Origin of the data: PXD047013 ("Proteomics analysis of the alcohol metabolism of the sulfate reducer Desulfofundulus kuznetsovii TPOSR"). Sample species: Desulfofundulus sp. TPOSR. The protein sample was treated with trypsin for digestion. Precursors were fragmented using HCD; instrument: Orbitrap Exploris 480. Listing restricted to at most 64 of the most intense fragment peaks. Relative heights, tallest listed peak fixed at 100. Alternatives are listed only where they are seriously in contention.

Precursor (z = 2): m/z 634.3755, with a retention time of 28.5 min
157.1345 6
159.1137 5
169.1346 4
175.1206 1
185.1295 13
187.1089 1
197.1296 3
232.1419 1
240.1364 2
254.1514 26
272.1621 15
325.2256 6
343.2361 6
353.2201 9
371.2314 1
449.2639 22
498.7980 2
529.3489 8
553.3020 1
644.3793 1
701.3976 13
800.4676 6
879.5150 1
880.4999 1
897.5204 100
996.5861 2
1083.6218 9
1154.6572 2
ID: IASVPVGDALIGR (very strong)
Formula: C56H98N16O17
Monoisotopic mass: 1266.7296 Da
Explained intensity: 97%
Backbone bonds with an ion: 10 of 12
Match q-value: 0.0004
Fragment matches: a2 at 157.1345, int. SV-28 at 159.1137, int. VP-28 at 169.1346, y1 at 175.1206, b2 at 185.1295, int. SV at 187.1089, int. VP at 197.1296, y2 at 232.1419, b3-18 at 254.1514, b3 at 272.1621, a4 at 343.2361, b4-18 at 353.2201, b4 at 371.2314, y9^2 at 449.2639, y10^2 at 498.7980, y5 at 529.3489, int. PVGDAL at 553.3020, y6 at 644.3793, y7 at 701.3976, y8 at 800.4676, y9-18 at 879.5150, y9-17 at 880.4999, y9 at 897.5204, y10 at 996.5861, y11 at 1083.6218, y12 at 1154.6572